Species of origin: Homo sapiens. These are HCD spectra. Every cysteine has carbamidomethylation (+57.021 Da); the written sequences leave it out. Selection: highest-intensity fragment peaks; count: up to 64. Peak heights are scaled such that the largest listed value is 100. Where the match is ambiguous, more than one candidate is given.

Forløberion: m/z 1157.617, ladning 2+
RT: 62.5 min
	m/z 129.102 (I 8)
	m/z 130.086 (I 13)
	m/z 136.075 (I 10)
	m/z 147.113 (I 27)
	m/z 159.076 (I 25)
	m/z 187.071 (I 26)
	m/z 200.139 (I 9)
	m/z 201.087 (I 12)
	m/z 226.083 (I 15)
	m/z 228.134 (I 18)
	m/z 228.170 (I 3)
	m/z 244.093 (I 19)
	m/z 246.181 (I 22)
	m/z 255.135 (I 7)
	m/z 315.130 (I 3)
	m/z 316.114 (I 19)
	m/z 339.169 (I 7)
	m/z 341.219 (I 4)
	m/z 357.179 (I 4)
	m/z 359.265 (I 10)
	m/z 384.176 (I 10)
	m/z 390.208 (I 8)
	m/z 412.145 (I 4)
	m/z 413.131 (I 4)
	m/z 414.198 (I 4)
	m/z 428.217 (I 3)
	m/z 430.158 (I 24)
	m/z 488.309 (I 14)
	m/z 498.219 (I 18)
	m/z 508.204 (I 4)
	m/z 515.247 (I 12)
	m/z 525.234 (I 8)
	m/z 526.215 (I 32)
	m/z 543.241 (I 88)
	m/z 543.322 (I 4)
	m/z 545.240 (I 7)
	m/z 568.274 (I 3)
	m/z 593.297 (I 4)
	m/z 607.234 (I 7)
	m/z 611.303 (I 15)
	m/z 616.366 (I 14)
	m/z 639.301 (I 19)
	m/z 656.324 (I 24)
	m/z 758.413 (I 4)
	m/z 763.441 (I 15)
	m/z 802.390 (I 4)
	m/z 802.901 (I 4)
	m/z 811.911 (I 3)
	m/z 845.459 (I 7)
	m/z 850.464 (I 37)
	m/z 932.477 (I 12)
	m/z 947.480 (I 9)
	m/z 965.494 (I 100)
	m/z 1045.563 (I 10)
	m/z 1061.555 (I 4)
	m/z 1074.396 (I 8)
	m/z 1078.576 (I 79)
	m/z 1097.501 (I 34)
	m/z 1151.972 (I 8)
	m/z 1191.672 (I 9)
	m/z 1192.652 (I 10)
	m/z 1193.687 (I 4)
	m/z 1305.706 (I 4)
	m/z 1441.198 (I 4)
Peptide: [Acetyl]-RPGGKRDAENLIDSFQEIVK
Confidence: 90%
Other possibilities: -
Modified residues: acetylation on the N-terminus
Formula: C100H164N30O33
Monoisotopic mass: 2313.2077 Da
Cleavages seen: 11 of 19
Species: Homo sapiens
Neutral mass: 2313.219 Da
Order not fixed by the main ion series: R1-E9
Fragment ions:
- y8, 965.494
- y9, 1078.576
- y7, 850.464
- y1, 147.113
- internal-DAEN, 430.158
- y2, 246.181
- internal-DAE, 316.114
- y6, 763.441
- y4, 488.309
- y5, 616.366
- y1-NH3, 130.086
- y3, 359.265
- y10, 1191.672
- y8-H2O, 947.480
- y1-H2O, 129.102
- internal-ENL-H2O, 339.169
- y14-NH3 2+, 802.390
- internal-NLI, 341.219
- y11, 1305.706
- y9-NH3, 1061.555
- internal-ENL, 357.179
- internal-AEN, 315.130
- y2-H2O, 228.170
- internal-AENL, 428.217